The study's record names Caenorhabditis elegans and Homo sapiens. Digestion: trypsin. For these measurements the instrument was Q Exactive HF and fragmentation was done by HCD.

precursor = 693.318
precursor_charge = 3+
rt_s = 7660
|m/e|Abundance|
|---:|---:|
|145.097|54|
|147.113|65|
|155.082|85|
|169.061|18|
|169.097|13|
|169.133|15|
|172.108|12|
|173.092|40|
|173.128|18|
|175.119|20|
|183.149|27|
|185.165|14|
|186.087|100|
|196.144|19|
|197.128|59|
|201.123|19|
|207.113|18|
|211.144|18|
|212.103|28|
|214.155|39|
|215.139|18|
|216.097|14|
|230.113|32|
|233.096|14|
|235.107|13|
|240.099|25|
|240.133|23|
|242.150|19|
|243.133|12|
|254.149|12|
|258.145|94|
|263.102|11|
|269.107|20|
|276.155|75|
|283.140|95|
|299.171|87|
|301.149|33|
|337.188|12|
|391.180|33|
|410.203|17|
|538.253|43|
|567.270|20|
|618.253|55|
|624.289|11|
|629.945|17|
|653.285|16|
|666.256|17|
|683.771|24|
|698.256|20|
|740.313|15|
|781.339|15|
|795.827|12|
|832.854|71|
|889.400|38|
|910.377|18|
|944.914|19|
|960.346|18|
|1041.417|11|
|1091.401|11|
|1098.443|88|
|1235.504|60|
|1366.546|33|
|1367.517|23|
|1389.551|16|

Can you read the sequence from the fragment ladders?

The uncharged mass of the precursor at m/z 693.318 (3+) is 2076.932 Da.

The y series goes from the C-terminus, and its starting value is water plus a proton (19.018):
y1 147.113: +128.095 = K
y2 276.155: +129.042 = E
y3 391.180: +115.025 = D
y4 538.253: +147.073 = F
y5 653.285: +115.032 = D
y6 781.339: +128.054 = Q
y7 910.377: +129.038 = E
y8 1041.417: +131.040 = M
y9 1098.443: +57.026 = G
y10 1235.504: +137.061 = H
y11 1366.546: +131.042 = M
Spacing between the final y ion and MH+: 711.39 = a gap of unknown composition

Reading the b ions from the N-terminus, with a proton (1.007) as the start:
b2 173.092: +172.085 = a gap (could be A + T, in either order)
b3 301.149: +128.057 = Q

From b 301.149, y 1366.546 and the neutral mass: 411.25 = a gap of unknown composition

These steps get as far as [172.085 Da]Q[411.25 Da]MHGMEQDFDEK, leaving the gaps open.

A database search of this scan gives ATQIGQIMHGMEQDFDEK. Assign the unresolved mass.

- AT: calculated 172.085, observed 172.085
- IGQI: calculated 411.248, observed 411.25
Total: 2076.924 Da calculated, 2076.932 Da from the precursor.

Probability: 99%
Fragment annotation: a2 (145.097), y1 (147.113), b2-H2O (155.082), b2 (173.092), int(GQ) (186.087), int(TQ-H2O) (212.103), int(QI-CO) (214.155), int(TQ) (230.113), int(DF-CO) (235.107), int(QI) (242.150), y2-H2O (258.145), int(DF) (263.102), int(MH) (269.107), y2 (276.155), b3-H2O (283.140), int(QIG) (299.171), b3 (301.149), y3 (391.180), y4 (538.253), y10²⁺ (618.253), y5 (653.285), y11²⁺ (683.771), y12²⁺ (740.313), y6 (781.339), y13-NH3²⁺ (795.827), y14²⁺ (832.854), y15²⁺ (889.400), y7 (910.377), y16-NH3²⁺ (944.914), y8 (1041.417), y9 (1098.443), y10 (1235.504), y11 (1366.546)